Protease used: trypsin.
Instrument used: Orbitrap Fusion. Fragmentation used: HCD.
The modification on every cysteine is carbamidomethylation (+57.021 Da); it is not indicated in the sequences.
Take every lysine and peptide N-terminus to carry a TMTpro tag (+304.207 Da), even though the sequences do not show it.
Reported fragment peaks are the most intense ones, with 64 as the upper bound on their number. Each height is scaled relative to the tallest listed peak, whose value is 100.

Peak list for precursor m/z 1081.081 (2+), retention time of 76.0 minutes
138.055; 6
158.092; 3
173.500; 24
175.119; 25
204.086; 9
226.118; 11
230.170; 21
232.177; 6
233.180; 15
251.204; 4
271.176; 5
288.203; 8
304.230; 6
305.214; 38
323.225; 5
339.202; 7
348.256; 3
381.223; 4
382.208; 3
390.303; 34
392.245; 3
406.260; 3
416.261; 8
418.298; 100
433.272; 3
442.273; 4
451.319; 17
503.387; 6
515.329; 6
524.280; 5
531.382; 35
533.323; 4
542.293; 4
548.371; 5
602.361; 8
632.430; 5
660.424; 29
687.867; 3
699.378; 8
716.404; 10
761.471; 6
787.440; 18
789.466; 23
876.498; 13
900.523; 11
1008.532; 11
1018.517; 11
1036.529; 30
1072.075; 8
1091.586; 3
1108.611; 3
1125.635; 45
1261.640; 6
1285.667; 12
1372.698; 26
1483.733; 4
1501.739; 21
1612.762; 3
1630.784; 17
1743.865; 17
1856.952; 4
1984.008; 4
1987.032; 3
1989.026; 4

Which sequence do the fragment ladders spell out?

Charge 2+ and m/z 1081.081 put the neutral mass of the precursor at 2160.147 Da.

From a start of water plus a proton (19.018), the y ions read from the C-terminal end:
y1 175.119: +156.101 = R
y2 288.203: +113.084 = L/I
y3 416.261: +128.058 = Q
y4 515.329: +99.068 = V
y5 602.361: +87.032 = S
y6 716.404: +114.043 = N
y7 787.440: +71.036 = A
y8 900.523: +113.083 = L/I
y10 1125.635: +225.112 = possibly P + Q (order not shown)
y11 1285.667: +160.032 = C(+57.02)
y12 1372.698: +87.031 = S
y13 1501.739: +129.041 = E
y14 1630.784: +129.045 = E
y15 1743.865: +113.081 = L/I
Beyond the last y ion, up to the whole peptide (MH+): 417.29 = L/I with the terminal +304.21

b ions in order from the N-terminus, measured from a proton (1.007):
b1 418.298: +417.291 = L/I with the terminal +304.21
b2 531.382: +113.084 = L/I
b3 660.424: +129.042 = E
b4 789.466: +129.042 = E
b5 876.498: +87.032 = S
b6 1036.529: +160.031 = C(+57.02)
b8 1261.640: +225.111 = possibly P + Q (order not shown)
b 1987.032: +725.392 = a stretch that the mass alone does not identify
Whole peptide (MH+, less water) minus the last b ion: 156.11 = R

What the steps support is LLEESC{225.111}LANSVQLR; they leave the rest open. L stands for leucine or isoleucine, which have the same mass.

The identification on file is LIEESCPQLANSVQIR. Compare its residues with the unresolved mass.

PQ accounts for the 225.111 gap (calc. 225.111).
Whole peptide: calculated 2160.153 Da, measured 2160.147.

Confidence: 99%
Explained peaks:
175.119	y1
288.203	y2
416.261	y3
515.329	y4
602.361	y5
716.404	y6
787.440	y7
900.523	y8
1125.635	y10
1285.667	y11
1372.698	y12
1501.739	y13
1630.784	y14
1743.865	y15
418.298	b1
531.382	b2
660.424	b3
789.466	b4
876.498	b5
1036.529	b6
1261.640	b8
1987.032	b15
158.092	y1-NH3
271.176	y2-NH3
699.378	y6-NH3
1108.611	y10-NH3
1483.733	y13-H2O
1612.762	y14-H2O
1018.517	b6-H2O
390.303	a1
503.387	a2
632.430	a3
761.471	a4
1008.532	a6
1072.075	precursor-H2O 2+
226.118	int(PQ)
339.202	int(PQL)
524.280	int(PQLAN)
305.214	cleaved tag